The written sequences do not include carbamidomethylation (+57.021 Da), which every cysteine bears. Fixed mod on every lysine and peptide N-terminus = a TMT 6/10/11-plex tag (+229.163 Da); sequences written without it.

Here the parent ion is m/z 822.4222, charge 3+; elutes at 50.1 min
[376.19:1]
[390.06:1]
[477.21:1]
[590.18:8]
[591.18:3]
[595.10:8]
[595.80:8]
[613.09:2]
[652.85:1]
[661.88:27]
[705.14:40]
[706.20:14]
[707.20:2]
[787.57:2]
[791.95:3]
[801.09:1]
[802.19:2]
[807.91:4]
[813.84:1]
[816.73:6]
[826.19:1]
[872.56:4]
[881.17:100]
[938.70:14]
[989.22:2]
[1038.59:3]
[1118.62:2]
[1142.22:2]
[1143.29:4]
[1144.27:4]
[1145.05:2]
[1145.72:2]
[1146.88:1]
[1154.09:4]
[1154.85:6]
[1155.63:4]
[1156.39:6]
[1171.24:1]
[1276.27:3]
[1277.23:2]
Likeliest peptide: CVTDPCQADTIRNDITK
Match confidence: 99%
PTMs: only the fixed ones | Chemical formula: C96[13C]8H175N27[15N]2O35S2 | Calculated mass: 2464.2456 Da | Error: -0.3 ppm | Matched intensity: 61% | Bonds covered: 3 of 16 | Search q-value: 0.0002 | Protein: Protein kinase C-binding protein NELL2 (Nell2, Q61220) | Protein positions: 758-774 | Residues the ladder does not order: V2-P5, C6-D9, T10-K17
Ions assigned:
mz,ion
881.17,y13^2 or b13^2
705.14,y4 or b4
938.70,b14^2 or y14^2
590.18,y3 or b3
595.10,y8^2
1143.29,b8-H2O
1276.27,b9
1038.59,y16^2
1277.23,b9 M+1
802.19,b5
390.06,b1

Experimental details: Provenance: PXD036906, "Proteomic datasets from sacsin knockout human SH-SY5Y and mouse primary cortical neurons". The material is from Mus musculus. Peptides were generated by digestion with trypsin. Note that fragmentation was by CID. Fragments were measured at unit resolution, so match them within 0.5 m/z.